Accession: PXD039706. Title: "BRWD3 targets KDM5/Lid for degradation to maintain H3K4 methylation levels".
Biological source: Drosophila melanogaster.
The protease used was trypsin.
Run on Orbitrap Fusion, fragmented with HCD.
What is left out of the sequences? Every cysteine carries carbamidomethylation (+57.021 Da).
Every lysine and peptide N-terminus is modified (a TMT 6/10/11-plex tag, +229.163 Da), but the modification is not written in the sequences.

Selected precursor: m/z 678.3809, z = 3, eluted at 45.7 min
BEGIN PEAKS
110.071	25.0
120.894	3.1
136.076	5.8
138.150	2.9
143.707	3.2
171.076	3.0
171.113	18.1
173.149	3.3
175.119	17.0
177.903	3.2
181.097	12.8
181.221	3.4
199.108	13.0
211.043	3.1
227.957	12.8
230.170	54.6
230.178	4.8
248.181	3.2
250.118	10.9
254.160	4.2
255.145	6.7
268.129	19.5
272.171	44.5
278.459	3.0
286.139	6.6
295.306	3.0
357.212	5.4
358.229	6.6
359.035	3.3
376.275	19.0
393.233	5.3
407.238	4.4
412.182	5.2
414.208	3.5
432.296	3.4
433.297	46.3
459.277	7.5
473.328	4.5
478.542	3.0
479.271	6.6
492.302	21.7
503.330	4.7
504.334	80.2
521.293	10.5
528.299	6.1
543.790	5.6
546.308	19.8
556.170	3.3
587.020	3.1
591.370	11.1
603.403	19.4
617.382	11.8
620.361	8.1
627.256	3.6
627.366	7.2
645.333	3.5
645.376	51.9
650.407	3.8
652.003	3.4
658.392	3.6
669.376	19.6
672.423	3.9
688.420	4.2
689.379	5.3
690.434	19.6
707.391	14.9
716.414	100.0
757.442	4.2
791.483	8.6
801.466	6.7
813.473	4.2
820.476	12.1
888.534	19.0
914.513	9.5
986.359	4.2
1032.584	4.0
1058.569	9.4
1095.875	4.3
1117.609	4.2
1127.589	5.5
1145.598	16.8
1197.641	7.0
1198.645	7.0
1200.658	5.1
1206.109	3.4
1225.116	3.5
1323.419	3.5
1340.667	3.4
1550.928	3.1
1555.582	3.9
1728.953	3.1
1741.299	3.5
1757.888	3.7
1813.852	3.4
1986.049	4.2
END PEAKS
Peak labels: 716.414: b5, 504.334: y3, 230.170: tag ion, 645.376: b4, 433.297: y2, 546.308: b3, 690.434: y5, 268.129: internal PTS-H2O, 603.403: y4, 888.534: y7, 376.275: y1, 171.113: internal VA, 1145.598: b10, 199.108: internal PT, 181.097: internal PT-H2O, 617.382: a4, 914.513: b7, 1058.569: b9, 791.483: y6, 459.277: b2, 627.366: b4-H2O, 286.139: internal PTS, 358.229: b1, 528.299: b3-H2O, 1127.589: b10-H2O, 688.420: a5, 1117.609: a10, 813.473: b6, 1032.584: y9, 672.423: y5-H2O
Suggested sequence: QTSVAPTSGSPTSVAGK
Reliability: very strong
PTMs: only the fixed ones | Chemical formula: C81[13C]8H151N21[15N]2O30 | Calculated mass: 2032.1206 Da | Precursor error: +0.1 ppm | Bonds covered: 16 of 16 | Precursor neutral mass: 2032.121 Da | Residues the ladder does not order: none